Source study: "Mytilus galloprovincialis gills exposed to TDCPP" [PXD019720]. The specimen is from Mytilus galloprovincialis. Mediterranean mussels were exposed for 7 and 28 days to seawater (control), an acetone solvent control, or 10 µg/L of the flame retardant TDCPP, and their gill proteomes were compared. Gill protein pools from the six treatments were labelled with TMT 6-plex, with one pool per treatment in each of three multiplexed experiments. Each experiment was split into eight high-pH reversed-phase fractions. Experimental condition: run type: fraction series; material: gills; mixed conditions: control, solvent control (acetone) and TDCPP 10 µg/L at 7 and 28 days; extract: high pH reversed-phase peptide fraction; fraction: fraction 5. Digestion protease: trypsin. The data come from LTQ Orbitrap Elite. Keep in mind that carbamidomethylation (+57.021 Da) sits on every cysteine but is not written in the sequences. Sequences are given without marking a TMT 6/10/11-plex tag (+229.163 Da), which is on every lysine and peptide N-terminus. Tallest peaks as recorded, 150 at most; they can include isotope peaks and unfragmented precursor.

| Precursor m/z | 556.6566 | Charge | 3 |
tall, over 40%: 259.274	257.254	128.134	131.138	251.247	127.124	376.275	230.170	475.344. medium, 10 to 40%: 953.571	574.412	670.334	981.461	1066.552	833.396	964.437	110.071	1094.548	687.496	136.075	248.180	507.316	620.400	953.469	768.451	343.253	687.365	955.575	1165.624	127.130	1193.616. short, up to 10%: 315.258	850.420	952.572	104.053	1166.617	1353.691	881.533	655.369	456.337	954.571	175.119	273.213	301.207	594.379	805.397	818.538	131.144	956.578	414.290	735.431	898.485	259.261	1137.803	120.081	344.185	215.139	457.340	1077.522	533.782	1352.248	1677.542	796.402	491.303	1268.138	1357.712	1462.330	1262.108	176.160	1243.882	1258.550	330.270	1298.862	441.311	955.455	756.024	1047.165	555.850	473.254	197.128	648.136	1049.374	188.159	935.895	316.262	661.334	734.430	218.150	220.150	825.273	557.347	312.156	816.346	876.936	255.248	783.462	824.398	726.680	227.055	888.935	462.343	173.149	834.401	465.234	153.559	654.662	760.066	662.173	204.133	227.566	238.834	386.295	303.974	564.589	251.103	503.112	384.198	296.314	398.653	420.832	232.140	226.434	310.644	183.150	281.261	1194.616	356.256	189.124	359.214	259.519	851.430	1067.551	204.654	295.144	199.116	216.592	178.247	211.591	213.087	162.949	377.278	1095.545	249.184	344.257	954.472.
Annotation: 376.275 (y1), 475.344 (y2), 574.412 (y3), 687.496 (y4), 818.538 (y5), 491.303 (y6²⁺), 359.214 (b1), 687.365 (b4), 344.185 (b4²⁺), 850.420 (b5), 981.461 (b6), 1094.548 (b7), 1193.616 (b8), 670.334 (b4-NH3), 833.396 (b5-NH3), 964.437 (b6-NH3), 1077.522 (b7-NH3), 953.469 (a6), 1066.552 (a7), 1165.624 (a8), 104.053 (imm. M), 136.075 (imm. Y), 230.170 (intact tag), 127.124 (reporter), 127.130 (reporter), 128.134 (reporter), 131.138 (reporter), 131.144 (reporter), 377.278 (y1 M+1), 834.401 (b5-NH3 M+1), 851.430 (b5 M+1), 954.472 (a6 M+1), 1067.551 (a7 M+1), 1095.545 (b7 M+1), 1166.617 (a8 M+1), 1194.616 (b8 M+1)
Peptide call: ERGDYMLVVK
Certainty: very high
Modifications: only the fixed ones
Formula: C69[13C]8H128N16[15N]2O20S
Theoretical neutral mass: 1666.9482 Da
Protein: Calponin-homology (CH) domain-containing protein (MGAL_10B092334B, A0A8B6CEG0)
Protein's organism: Mytilus galloprovincialis
Neutral mass: 1666.948 Da
Stretches of unproven order: R2-D4